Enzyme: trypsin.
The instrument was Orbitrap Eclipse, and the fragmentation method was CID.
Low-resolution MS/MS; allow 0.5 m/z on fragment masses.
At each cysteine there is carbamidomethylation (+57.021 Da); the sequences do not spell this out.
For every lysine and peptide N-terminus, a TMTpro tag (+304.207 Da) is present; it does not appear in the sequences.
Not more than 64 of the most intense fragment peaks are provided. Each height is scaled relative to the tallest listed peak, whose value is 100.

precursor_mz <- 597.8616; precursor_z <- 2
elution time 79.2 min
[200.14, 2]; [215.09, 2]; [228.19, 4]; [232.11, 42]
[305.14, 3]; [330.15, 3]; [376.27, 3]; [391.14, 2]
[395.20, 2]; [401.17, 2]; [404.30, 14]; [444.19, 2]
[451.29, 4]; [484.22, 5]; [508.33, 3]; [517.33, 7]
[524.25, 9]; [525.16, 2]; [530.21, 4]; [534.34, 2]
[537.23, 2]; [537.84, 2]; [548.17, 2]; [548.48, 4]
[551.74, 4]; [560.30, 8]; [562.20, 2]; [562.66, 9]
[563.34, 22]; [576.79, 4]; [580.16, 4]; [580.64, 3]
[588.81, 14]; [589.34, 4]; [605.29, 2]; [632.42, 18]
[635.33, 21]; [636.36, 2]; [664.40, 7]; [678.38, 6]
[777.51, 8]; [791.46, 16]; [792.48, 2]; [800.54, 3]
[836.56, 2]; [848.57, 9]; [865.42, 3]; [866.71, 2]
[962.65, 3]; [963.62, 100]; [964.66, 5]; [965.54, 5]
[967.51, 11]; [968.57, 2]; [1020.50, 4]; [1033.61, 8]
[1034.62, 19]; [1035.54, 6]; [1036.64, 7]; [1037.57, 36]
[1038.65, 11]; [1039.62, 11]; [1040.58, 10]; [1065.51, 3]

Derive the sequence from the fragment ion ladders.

Precursor (2+) at m/z 597.8616: neutral mass 1193.709 Da.

We read the y series from the C-terminus, starting from water plus a proton (19.018):
y2 232.11: +213.09 = a gap that fits G + R, or N + V (order open)
y ion 678.38: +446.27 = an open gap
y ion 791.46: +113.08 = L/I
Remaining mass between the last y ion and MH+: 403.26 = V with the terminal +304.21

The b series goes from the N-terminus, and its starting value is a proton (1.007):
b1 404.30: +403.29 = V with the terminal +304.21
b2 517.33: +113.03 = L/I
b3 664.40: +147.07 = F
b4 777.51: +113.11 = L/I
b5 848.57: +71.06 = A
b6 963.62: +115.05 = D
b7 1020.50: +56.88 = G
Last b ion to whole peptide (MH+, less water): 156.21 = R

Peptide: VIFLADGR | calculated mass: 1193.709 Da. These steps cannot tell L from I.

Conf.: confident, 99%
Peaks accounted for: y2-NH3 = 215.09, y2 = 232.11, y3-NH3 = 330.15, a1 = 376.27, y4-NH3 = 401.17, b1 = 404.30, b2 = 517.33, p-H2O++ = 588.81, b3 = 664.40, y6 = 678.38, b4 = 777.51, y7 = 791.46, y7 isotope = 792.48, b5 = 848.57, b6 = 963.62, b6 isotope = 964.66, b7 = 1020.50